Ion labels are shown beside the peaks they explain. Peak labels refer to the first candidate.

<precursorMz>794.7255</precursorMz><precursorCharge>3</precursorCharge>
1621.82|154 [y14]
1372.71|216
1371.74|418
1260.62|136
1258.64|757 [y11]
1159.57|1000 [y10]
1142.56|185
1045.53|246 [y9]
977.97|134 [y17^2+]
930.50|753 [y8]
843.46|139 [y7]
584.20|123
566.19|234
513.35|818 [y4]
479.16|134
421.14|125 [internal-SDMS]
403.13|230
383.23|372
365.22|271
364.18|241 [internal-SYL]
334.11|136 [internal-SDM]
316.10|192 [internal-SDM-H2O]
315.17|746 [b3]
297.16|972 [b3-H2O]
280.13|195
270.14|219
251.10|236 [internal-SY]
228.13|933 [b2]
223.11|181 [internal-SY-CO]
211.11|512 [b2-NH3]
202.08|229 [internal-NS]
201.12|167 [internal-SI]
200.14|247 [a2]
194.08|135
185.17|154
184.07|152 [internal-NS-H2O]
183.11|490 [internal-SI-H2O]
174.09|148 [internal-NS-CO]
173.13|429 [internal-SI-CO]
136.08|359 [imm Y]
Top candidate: LNSISDMSYLVNDSSNEPLRK
Conf.: 99%
Also possible: -
Chemical formula: C100H164N28O37S
Calculated mass: 2381.1533 Da
Matched intensity: 78%
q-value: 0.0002
From protein: Acetyl-CoA carboxylase (CUT6, A0A9P8NP38)
Protein positions: 1161-1181
Protein's organism: Aspergillus fumigatus
Precursor neutral mass: 2381.155 Da

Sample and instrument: Sampled organism(s): Aspergillus fumigatus CEA10. Surface proteins of Aspergillus fumigatus were labelled with Sulfo-NHS-LC-Biotin at several developmental stages (dormant conidia, swollen conidia, germlings, hyphae). Biotinylated samples were compared with non-biotinylated controls, and PBS and SDS extracts were analysed separately. Sample details: strain: CEA10; extract: SDS buffer extract. The enzyme used for digestion was trypsin. Measured on Q Exactive HF.